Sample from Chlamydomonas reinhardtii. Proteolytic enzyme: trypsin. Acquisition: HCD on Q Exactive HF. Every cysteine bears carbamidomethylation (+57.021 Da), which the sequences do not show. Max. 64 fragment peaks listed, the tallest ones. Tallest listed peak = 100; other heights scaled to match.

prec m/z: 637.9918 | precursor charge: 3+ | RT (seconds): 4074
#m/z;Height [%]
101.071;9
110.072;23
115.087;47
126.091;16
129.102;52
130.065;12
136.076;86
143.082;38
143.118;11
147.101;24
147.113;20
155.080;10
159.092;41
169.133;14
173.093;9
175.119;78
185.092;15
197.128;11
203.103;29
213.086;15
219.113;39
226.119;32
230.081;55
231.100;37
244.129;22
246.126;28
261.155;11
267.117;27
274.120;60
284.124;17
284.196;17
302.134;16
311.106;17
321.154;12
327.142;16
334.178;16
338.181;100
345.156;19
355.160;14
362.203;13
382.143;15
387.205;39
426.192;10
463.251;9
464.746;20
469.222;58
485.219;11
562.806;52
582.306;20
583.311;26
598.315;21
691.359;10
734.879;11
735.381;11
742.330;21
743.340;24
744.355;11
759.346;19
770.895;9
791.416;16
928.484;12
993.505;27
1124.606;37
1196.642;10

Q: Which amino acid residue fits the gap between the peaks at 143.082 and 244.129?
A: The spacing comes out at 101.047. That corresponds to threonine (T), residue mass 101.048.

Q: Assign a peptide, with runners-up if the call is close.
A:
* AATEASWAPVHNLTTTNK (confidence 99%)

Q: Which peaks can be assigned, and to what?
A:
y(1)	147.113
y(2)	261.155
y(3)	362.203
y(4)	463.251
y(7)	791.416
y(8)	928.484
y(8)++	464.746
y(10)	1124.606
y(10)++	562.806
y(12)++	691.359
y(13)++	734.879
b(2)	143.082
b(3)	244.129
y(1)-H2O	129.102
y(3)-NH3++	173.093
y(7)-H2O++	387.205
b(3)-H2O	226.119
b(4)-H2O	355.160
b(5)-H2O	426.192
a(2)	115.087
internal ATE-H2O	284.124
internal ATE	302.134
internal ASW-H2O	327.142
internal ASW	345.156
H immonium	110.072
W immonium	159.092
y(13)++ isotope	735.381